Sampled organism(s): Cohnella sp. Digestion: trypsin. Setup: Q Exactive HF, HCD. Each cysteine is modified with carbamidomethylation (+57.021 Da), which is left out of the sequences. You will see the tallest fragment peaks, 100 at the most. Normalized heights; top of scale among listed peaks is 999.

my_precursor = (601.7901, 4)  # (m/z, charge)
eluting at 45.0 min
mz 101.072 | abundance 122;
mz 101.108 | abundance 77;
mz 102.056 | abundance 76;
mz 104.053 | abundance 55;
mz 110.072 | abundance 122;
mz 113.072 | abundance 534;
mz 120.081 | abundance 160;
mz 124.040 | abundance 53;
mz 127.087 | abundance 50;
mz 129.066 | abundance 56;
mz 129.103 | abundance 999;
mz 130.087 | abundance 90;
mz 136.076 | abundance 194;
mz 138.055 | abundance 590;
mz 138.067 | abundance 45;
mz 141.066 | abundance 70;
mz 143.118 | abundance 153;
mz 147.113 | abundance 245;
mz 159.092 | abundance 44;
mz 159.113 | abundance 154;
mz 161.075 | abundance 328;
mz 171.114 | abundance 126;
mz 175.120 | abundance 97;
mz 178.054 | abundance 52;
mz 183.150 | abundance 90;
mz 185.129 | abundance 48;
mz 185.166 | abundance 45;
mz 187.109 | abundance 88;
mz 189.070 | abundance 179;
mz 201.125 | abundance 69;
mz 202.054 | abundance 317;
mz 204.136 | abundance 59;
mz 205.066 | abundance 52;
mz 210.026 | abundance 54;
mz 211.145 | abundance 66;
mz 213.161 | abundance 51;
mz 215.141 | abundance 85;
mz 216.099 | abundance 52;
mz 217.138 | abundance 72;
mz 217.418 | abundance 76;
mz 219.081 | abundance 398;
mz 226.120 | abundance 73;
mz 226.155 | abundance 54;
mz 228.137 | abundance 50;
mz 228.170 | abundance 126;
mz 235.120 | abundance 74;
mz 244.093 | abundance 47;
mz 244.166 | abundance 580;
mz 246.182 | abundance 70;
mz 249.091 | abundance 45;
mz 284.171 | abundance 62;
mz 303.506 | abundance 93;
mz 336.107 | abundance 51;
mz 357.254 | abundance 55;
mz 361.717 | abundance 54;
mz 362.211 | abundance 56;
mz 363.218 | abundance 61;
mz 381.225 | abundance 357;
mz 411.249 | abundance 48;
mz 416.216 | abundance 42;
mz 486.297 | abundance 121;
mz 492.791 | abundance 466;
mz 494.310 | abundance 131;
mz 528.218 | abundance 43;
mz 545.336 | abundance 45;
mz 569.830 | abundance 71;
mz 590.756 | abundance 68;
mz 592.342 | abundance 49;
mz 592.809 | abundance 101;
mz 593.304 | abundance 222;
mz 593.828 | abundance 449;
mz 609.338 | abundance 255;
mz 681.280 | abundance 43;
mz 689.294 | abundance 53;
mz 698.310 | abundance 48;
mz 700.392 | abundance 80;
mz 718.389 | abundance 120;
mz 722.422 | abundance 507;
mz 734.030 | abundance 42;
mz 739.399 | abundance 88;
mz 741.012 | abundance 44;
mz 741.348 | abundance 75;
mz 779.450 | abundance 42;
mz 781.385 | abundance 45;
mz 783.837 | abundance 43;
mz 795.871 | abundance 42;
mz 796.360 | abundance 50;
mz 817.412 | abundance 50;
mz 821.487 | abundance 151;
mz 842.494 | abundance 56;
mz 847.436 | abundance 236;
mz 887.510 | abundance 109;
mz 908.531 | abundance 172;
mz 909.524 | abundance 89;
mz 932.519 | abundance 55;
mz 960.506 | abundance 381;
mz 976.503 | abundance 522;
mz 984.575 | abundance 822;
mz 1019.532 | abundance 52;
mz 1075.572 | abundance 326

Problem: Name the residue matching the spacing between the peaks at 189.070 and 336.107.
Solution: The gap is 147.037, which matches methionine (M) with oxidation, residue mass 147.035.

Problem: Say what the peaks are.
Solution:
immonium Q 101.072
immonium K 101.108
immonium M 104.053
immonium H 110.072
y(1)-H2O 129.103
y(1)-NH3 130.087
immonium Y 136.076
y(1) 147.113
a(2) 161.075
b(2) 189.070
y(2) 284.171
b(3) 336.107
y(6)²⁺ 361.717
y(3)-H2O 363.218
y(3) 381.225
y(7)²⁺ 411.249
y(4) 494.310
y(5) 609.338
y(6) 722.422
y(7) 821.487
y(8) 908.531

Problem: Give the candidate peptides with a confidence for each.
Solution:
  GMM(ox)TTIHSYTNDQSVLDLPHK - 90%
  GM(ox)MTTIHSYTNDQSVLDLPHK - 10%
The fragments leave the site open.

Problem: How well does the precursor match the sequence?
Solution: A theoretical m/z of 601.7872 puts the error at +4.7 ppm.